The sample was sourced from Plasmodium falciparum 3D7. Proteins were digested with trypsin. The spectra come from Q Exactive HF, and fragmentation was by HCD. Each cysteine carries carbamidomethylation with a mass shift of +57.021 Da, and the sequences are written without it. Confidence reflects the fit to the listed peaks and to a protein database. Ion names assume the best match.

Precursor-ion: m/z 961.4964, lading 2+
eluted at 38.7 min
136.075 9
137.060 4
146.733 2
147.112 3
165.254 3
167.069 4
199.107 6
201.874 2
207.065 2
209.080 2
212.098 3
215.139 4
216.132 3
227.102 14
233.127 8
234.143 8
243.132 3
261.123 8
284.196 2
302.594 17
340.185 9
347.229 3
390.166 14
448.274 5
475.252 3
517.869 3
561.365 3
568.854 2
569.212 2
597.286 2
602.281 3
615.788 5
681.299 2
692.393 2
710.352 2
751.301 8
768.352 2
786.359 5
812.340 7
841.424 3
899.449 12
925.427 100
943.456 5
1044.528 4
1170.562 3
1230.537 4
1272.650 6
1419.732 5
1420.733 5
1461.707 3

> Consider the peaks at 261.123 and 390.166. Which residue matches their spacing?
The gap comes to 129.043. The residue that fits is glutamate (E), residue mass 129.043.

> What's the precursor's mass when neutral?
In daltons, 1920.978, from (m/z − 1.00728) × 2.

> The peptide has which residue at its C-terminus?
Lysine, symbol K.

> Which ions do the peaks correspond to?
147.112 is y(1), 234.143 is y(2), 347.229 is y(3), 448.274 is y(4), 561.365 is y(5), 692.393 is y(6), 1044.528 is y(9), 1272.650 is y(11), 1419.732 is y(12), 710.352 is y(12)²⁺, 261.123 is b(2), 390.166 is b(3), 615.788 is b(10)²⁺, 681.299 is b(11)²⁺, 216.132 is y(2)-H2O, 233.127 is a(2), 340.185 is internal PEL, 602.281 is internal PELFD, 136.075 is imm(Y), 1420.733 is y(12) M+1

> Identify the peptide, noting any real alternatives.
1. YPELFDLTNHMLTLSK, probability 90%

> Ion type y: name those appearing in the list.
y1, y2, y3, y4, y5, y6, y9, y11 and y12.

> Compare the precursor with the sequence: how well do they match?
Theory gives m/z 961.4900; the error is then +6.6 ppm.